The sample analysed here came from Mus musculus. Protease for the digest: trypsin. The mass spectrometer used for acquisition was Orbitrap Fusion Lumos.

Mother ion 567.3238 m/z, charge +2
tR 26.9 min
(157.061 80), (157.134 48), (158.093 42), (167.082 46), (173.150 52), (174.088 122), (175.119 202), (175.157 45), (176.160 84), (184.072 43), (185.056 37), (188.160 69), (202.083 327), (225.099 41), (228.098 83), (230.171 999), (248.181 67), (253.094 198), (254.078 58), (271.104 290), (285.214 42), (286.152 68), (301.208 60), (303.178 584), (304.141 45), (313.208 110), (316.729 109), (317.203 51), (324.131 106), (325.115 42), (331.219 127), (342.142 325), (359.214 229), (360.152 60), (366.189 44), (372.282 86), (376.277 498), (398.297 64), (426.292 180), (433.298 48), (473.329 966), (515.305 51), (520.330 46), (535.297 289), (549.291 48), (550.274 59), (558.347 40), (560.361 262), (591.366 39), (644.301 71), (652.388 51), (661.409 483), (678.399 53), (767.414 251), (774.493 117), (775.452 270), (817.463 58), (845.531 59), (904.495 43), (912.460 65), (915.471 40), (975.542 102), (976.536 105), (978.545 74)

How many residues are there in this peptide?
The peptide is 9 residues long.

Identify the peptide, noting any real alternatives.
NSSAITSPK(+229.16)
Conf.: confident

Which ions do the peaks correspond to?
{"376.277": "y1", "473.329": "y2", "560.361": "y3", "661.409": "y4", "774.493": "y5", "845.531": "y6", "202.083": "b2", "360.152": "b4", "184.072": "b2-H2O", "185.056": "b2-NH3", "271.104": "b3-H2O", "342.142": "b4-H2O", "174.088": "a2", "230.171": "tag ion"}